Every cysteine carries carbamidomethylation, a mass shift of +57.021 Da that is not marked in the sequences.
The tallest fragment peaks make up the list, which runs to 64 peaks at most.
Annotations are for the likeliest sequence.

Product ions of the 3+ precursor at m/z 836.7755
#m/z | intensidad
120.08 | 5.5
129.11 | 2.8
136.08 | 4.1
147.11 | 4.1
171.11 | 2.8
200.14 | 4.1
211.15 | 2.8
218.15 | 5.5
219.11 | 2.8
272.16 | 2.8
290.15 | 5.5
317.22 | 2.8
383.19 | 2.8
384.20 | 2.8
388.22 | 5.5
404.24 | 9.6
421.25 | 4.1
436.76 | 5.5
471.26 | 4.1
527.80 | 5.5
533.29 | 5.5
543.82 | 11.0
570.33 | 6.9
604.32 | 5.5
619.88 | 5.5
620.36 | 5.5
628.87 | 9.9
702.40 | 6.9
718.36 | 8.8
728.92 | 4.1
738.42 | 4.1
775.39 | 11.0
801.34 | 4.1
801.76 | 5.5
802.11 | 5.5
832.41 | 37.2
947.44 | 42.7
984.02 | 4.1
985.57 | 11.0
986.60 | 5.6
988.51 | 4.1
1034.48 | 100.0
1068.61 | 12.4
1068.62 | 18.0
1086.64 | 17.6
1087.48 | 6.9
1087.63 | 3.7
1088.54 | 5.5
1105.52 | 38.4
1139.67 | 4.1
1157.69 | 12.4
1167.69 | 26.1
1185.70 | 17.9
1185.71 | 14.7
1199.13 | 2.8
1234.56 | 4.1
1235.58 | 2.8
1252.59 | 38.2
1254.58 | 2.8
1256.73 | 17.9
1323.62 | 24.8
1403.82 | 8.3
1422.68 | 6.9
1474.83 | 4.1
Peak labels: 120.08 -> immonium F; 147.11 -> y1+; 200.14 -> y2-H2O+; 218.15 -> y2+; 219.11 -> internal AF; 317.22 -> y3+; 388.22 -> b8++; 404.24 -> y4+; 421.25 -> b4+; 436.76 -> b9++; 533.29 -> y5+; 543.82 -> b11++; 619.88 -> b13-H2O++; 628.87 -> b13++; 702.40 -> b14++; 718.36 -> y7+; 728.92 -> b15-H2O++; 775.39 -> y8+; 832.41 -> y9+; 947.44 -> y10+; 985.57 -> b10+; 988.51 -> b21++; 1034.48 -> y11+; 1068.62 -> b11-H2O+; 1086.64 -> b11+; 1087.48 -> y12-H2O+; 1105.52 -> y12+; 1167.69 -> b12-H2O+; 1185.70 -> b12+; 1234.56 -> y13-H2O+; 1252.59 -> y13+; 1256.73 -> b13+; 1323.62 -> y14+; 1403.82 -> b14+; 1422.68 -> y15+; 1474.83 -> b15+
Best match: LLHGLSGPPLTVAFASDGGNAESVAK
Chance of being right: 99%
Also possible: none found
Mods: none; Mass error: +1.1 ppm; Explained intensity: 79%; Observed mass: 2507.305 Da; Order not fixed by the main ion series: L1-G4, L5-P8, N20-A21

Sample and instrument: Sample conditions: organism: Schwanniomyces etchellsii; strain: CECT 11406; material: yeast cells. The enzyme used for digestion was trypsin. Data were collected on TripleTOF 6600+.